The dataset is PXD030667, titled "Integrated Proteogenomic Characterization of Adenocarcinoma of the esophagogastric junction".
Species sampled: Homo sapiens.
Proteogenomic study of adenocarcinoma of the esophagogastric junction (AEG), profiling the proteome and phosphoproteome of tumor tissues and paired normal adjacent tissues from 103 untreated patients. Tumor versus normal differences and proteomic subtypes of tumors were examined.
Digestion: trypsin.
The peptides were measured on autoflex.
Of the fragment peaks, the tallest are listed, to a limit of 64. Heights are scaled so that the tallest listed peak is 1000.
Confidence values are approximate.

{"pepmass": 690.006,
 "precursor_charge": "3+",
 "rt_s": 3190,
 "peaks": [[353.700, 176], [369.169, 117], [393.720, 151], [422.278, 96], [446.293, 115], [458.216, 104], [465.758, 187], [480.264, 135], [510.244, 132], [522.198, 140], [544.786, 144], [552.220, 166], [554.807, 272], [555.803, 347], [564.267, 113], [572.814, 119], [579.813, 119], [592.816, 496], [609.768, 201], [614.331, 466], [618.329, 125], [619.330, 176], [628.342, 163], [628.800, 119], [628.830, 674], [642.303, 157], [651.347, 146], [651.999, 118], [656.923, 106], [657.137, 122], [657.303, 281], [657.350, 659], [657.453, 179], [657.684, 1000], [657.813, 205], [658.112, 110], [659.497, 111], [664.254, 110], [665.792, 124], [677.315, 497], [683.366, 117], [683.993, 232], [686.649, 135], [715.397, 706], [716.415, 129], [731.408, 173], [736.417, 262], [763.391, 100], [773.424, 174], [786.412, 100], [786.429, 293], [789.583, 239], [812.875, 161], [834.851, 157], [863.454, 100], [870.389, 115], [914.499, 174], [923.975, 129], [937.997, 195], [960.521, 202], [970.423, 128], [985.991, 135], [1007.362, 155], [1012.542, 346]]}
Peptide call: PQFHLLGS(ph)PPQAPGDVSLK
How sure: near certain, 99%
Explained intensity: 40%; Cleavages seen: 8 of 18; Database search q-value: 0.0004; Taxon: Homo sapiens
Peak labels: 393.720 y8²⁺, 446.293 y4, 480.264 b9-H3PO4²⁺, 510.244 b4, 554.807 y11²⁺, 592.816 b11-H3PO4²⁺, 628.342 b12-H3PO4²⁺, 657.350 precursor-H3PO4³⁺, 657.684 precursor-H3PO4³⁺ isotope, 657.813 y13-H2O²⁺, 677.315 b12²⁺, 715.397 y7, 736.417 b6, 786.429 y8, 914.499 y9, 985.991 y18²⁺